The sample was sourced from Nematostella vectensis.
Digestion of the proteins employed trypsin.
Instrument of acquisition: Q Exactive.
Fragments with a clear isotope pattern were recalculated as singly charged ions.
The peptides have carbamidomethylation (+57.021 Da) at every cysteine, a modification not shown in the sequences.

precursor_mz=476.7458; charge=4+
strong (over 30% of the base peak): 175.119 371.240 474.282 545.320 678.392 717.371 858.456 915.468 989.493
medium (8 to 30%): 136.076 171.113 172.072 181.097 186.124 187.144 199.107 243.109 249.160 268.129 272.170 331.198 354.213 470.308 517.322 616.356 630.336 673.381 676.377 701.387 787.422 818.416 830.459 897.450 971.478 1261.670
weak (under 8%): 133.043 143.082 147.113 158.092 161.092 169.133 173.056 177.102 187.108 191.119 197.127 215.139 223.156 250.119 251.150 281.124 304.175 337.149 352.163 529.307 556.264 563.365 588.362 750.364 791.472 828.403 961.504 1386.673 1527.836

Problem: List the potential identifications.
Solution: RFLGAAGNAMPTSCVPVR [secure]

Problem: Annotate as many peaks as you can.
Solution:
imm C(cam)	133.043
internal AA	143.082
y1-NH3	158.092
internal VP-CO	169.133
internal LG	171.113
internal GN	172.072
y1	175.119
internal PT-H2O	181.097
y3++	186.124
internal VP	197.127
internal PT	199.107
internal AGN	243.109
b2	304.175
y3-NH3	354.213
y3	371.240
y4	470.308
b4	474.282
a5	517.322
b5	545.320
a6	588.362
b6	616.356
y5	630.336
b7	673.381
y6	717.371
b8	787.422
y7	818.416
a9	830.459
b9	858.456
y8	915.468
a10	961.504
b10	989.493

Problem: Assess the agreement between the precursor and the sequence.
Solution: Computed m/z 476.7462, giving -0.8 ppm error.

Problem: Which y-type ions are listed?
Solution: y1, y3, y4, y5, y6, y7 and y8.